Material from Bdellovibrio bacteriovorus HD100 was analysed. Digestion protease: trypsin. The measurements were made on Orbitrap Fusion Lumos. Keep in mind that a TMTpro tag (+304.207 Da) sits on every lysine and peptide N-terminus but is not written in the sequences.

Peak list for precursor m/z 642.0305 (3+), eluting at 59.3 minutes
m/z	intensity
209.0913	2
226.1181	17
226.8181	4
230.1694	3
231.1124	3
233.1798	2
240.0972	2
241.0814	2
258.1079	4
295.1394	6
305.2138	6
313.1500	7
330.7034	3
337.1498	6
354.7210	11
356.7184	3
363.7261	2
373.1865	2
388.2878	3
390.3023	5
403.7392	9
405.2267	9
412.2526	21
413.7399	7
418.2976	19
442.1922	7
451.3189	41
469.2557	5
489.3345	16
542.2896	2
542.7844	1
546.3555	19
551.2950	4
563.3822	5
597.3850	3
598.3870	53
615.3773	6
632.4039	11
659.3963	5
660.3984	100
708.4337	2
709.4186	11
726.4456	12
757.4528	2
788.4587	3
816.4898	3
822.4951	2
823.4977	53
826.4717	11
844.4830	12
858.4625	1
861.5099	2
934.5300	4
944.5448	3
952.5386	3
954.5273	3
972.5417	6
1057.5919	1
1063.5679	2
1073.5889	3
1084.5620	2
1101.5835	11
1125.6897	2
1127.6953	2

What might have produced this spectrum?
1) LAGNPSQEPQFK [99%]

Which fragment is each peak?
226.1181 (int. PQ) | 240.0972 (int. QE-H2O) | 258.1079 (int. QE) | 295.1394 (int. PSQ-H2O) | 305.2138 (intact tag) | 313.1500 (int. PSQ) | 363.7261 (y3^2) | 373.1865 (int. PQF) | 390.3023 (a1) | 403.7392 (y4-NH3^2) | 412.2526 (y4^2) | 418.2976 (b1) | 442.1922 (int. PSQE) | 451.3189 (y1) | 489.3345 (b2) | 546.3555 (b3) | 598.3870 (y2) | 632.4039 (a4) | 660.3984 (b4) | 708.4337 (y3-H2O) | 709.4186 (y3-NH3) | 726.4456 (y3) | 757.4528 (b5) | 816.4898 (a6) | 823.4977 (y4) | 826.4717 (b6-H2O) | 844.4830 (b6) | 934.5300 (y5-H2O) | 944.5448 (a7) | 952.5386 (y5) | 954.5273 (b7-H2O) | 972.5417 (b7) | 1063.5679 (y6-NH3) | 1073.5889 (a8) | 1084.5620 (b8-NH3) | 1101.5835 (b8)

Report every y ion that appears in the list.
y1, y2, y3, y4 and y5.

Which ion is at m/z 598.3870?
m/z 598.3870 is identified as y2, representing the last 2 residues (FK), charge 1+.